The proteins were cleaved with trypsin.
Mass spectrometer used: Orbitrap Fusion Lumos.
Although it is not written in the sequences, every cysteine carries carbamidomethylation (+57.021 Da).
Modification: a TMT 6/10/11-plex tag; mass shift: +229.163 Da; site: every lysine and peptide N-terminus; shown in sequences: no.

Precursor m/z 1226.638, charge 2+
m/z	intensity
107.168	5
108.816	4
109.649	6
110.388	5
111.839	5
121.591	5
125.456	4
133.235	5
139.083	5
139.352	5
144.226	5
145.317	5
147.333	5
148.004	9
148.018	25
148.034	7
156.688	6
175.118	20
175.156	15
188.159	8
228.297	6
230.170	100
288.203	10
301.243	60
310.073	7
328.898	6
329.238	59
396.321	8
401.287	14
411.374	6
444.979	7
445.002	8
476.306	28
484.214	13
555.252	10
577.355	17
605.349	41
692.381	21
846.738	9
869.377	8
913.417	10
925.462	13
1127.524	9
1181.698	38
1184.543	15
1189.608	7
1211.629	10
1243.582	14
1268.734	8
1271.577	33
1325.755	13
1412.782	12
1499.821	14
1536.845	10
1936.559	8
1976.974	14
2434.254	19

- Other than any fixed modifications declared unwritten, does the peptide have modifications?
  None.

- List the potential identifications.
  #1 VFESTCSSGSPGSNQALLLLR (prob. 99%)

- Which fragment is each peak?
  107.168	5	?
108.816	4	?
109.649	6	?
110.388	5	?
111.839	5	?
121.591	5	?
125.456	4	?
133.235	5	?
139.083	5	?
139.352	5	?
144.226	5	?
145.317	5	?
147.333	5	?
148.004	9	?
148.018	25	?
148.034	7	?
156.688	6	?
175.118	20	y1
175.156	15	?
188.159	8	?
228.297	6	?
230.170	100	intact tag
288.203	10	y2
301.243	60	a1
310.073	7	?
328.898	6	?
329.238	59	b1
396.321	8	?
401.287	14	y3
411.374	6	?
444.979	7	?
445.002	8	?
476.306	28	b2
484.214	13	int(PGSNQ)
555.252	10	int(PGSNQA)
577.355	17	a3
605.349	41	b3
692.381	21	b4
846.738	9	?
869.377	8	?
913.417	10	?
925.462	13	?
1127.524	9	b8
1181.698	38	y11
1184.543	15	b9
1189.608	7	?
1211.629	10	?
1243.582	14	a10
1268.734	8	y12
1271.577	33	b10
1325.755	13	y13
1412.782	12	y14
1499.821	14	y15
1536.845	10	?
1936.559	8	?
1976.974	14	y19
2434.254	19	?

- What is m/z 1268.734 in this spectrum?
  You are looking at y12 at m/z 1268.734, which corresponds to the last 12 residues (SPGSNQALLLLR), charge 1+.

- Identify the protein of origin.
  Leucine-rich PPR motif-containing protein, mitochondrial (Lrpprc, Q6PB66), residues 107 to 127.

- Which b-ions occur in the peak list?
  b1, b2, b3, b4, b8, b9 and b10.

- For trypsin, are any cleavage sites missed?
  No missed sites.